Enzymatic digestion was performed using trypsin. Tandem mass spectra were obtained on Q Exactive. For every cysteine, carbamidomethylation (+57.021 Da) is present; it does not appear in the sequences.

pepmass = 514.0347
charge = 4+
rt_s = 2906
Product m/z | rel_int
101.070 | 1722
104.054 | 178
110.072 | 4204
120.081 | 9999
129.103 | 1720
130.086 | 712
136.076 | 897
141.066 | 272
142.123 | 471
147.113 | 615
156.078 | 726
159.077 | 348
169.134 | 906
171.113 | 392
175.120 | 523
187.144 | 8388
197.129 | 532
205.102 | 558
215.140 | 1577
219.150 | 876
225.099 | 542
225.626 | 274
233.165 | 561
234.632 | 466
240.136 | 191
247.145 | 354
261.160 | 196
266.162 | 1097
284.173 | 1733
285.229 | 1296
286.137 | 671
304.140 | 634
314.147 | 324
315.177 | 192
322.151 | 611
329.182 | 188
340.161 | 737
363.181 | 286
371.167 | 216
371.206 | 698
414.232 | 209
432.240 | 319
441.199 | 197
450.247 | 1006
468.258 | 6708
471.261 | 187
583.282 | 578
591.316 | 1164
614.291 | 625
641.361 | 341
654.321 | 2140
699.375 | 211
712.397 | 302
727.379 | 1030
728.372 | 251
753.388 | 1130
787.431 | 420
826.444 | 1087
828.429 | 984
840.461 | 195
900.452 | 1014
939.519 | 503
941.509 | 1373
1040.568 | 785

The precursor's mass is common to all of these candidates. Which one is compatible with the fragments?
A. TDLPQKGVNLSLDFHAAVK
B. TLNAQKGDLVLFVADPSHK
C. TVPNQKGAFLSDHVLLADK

TLNAQKGDLVLFVADPSHK, choice B. For the b and y ions, the match counts are 1 for A, 16 for B and 1 for C.

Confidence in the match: 99%
Annotation:
y1 147.113
y2 284.173
y3 371.206
y4 468.258
y4(2+) 234.632
y5 583.282
y6 654.321
y7 753.388
y8 900.452
y13(2+) 699.375
b2 215.140
b3 329.182
b8 828.429
b9 941.509
b9(2+) 471.261
b10 1040.568
y1-18 129.103
y1-17 130.086
y2-18 266.162
y4-18 450.247
y4-18(2+) 225.626
b2-18 197.129
a2 187.144
int. VA 171.113
int. FV-28 219.150
int. SH 225.099
int. LF-28 233.165
int. FV 247.145
int. LF 261.160
int. PSH-18 304.140
int. NAQ 314.147
int. PSH 322.151
imm Q 101.070
imm H 110.072
imm F 120.081